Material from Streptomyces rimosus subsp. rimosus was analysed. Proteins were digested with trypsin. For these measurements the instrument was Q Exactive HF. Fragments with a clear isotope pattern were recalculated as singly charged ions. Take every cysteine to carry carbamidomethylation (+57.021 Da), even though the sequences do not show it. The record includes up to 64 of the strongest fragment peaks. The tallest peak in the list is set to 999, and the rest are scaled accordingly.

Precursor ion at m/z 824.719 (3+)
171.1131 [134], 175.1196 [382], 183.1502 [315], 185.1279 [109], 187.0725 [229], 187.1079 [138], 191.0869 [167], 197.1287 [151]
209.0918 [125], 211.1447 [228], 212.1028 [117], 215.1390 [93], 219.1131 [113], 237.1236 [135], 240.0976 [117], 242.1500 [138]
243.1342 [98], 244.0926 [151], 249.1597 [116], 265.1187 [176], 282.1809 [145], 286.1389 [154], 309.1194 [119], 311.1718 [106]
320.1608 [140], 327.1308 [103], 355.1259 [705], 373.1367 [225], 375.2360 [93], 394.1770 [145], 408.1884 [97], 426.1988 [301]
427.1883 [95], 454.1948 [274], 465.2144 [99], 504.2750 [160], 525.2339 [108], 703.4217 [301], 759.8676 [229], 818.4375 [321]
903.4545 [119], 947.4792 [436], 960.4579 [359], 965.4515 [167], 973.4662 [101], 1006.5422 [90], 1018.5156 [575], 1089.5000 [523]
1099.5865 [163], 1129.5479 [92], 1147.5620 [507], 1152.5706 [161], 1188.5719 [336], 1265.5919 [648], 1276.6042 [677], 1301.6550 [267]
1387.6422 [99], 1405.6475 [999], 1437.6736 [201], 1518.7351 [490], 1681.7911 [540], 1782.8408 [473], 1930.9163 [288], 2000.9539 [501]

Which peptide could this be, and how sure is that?
EGADVAFTYLEEEAEDAKETVR (99%)

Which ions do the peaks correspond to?
171.1131 → int VA
175.1196 → y1
187.0725 → b2
215.1390 → int LE-CO
219.1131 → int AF
237.1236 → int TY-CO
240.0976 → b3-H2O
243.1342 → int LE
244.0926 → int GAD
265.1187 → int TY
286.1389 → int ADV
320.1608 → int AFT
355.1259 → b4-H2O
373.1367 → b4
375.2360 → y3
454.1948 → b5-H2O
504.2750 → y4
525.2339 → b6-H2O
703.4217 → y6
759.8676 → y13^2
818.4375 → y7
947.4792 → y8
965.4515 → y16^2
1018.5156 → y9
1129.5479 → y10-H2O
1147.5620 → y10
1276.6042 → y11
1387.6422 → y12-H2O
1405.6475 → y12
1518.7351 → y13
1681.7911 → y14
1782.8408 → y15
2000.9539 → y17

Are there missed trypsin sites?
The number of missed sites is 1: after K18.

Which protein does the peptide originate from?
Oxidoreductase YghA (yghA, A0ABY3ZC41), residues 74 to 95.

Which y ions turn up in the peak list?
y1, y3, y4, y6, y7, y8, y9, y10, y11, y12, y13, y14, y15, y16 and y17.